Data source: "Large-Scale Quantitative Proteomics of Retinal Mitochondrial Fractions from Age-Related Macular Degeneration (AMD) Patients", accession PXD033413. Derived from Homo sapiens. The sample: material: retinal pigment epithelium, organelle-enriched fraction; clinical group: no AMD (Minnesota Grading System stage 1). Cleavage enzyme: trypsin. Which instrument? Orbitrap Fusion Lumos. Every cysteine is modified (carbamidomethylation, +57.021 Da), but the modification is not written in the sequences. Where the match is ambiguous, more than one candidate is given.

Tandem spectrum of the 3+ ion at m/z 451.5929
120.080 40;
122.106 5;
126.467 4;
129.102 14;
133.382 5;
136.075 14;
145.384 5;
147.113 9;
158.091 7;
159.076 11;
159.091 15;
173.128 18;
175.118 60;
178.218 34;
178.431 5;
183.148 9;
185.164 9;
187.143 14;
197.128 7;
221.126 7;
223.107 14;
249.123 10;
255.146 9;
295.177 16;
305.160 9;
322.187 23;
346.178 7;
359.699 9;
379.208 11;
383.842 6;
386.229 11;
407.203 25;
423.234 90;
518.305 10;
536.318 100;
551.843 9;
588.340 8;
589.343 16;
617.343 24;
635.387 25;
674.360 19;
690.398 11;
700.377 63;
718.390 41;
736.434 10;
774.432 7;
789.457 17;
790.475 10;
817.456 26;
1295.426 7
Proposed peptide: SYRPLTVLTFR
Confidence in the match: 99%
Competing matches: none found
Mods: none
Chemical formula: C63H101N17O16
Calculated mass: 1351.7612 Da
Precursor neutral mass: 1351.757 Da
Order not fixed by the main ion series: S1-Y2, P4-L5
Identified fragments: imm F = 120.080, imm Y = 136.075, y1-NH3 = 158.091, y1 = 175.118, internal-TF-CO = 221.126, a2 = 223.107, internal-TF = 249.123, y2-NH3 = 305.160, y2 = 322.187, b6(2+) = 359.699, a3 = 379.208, b3 = 407.203, y3 = 423.234, y4-H2O = 518.305, y4 = 536.318, y9(2+) = 551.843, a5 = 589.343, b5 = 617.343, y5 = 635.387, b6-H2O = 700.377, b6 = 718.390, y6 = 736.434, a7 = 789.457, b7 = 817.456